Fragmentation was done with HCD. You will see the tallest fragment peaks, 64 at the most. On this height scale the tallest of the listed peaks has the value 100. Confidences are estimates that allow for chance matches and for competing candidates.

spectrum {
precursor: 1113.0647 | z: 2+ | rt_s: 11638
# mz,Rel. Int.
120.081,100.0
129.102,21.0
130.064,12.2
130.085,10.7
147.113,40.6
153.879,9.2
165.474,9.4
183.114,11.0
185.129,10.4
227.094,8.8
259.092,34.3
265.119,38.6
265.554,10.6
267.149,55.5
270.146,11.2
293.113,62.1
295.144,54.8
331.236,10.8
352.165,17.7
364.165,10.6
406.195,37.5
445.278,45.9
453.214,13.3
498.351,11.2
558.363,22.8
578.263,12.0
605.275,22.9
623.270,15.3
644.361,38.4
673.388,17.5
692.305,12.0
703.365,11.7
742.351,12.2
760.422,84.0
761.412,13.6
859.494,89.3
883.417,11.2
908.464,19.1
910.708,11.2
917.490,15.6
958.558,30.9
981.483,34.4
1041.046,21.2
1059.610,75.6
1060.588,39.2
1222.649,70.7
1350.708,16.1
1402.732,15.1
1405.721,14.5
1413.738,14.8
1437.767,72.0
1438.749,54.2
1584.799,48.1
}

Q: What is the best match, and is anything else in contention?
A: FFGTSTFSQYTVVSDINLAK (99%)

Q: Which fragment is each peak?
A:
120.081	imm(F)
129.102	y1-H2O
130.085	y1-NH3
147.113	y1
185.129	internal LA
265.119	internal YT
267.149	a2
295.144	b2
331.236	y3
352.165	b3
445.278	y4
453.214	b4
558.363	y5
673.388	y6
760.422	y7
859.494	y8
958.558	y9
1059.610	y10
1350.708	y12
1437.767	y13

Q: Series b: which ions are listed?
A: b2, b3 and b4.

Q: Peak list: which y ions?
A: y1, y3, y4, y5, y6, y7, y8, y9, y10, y12 and y13.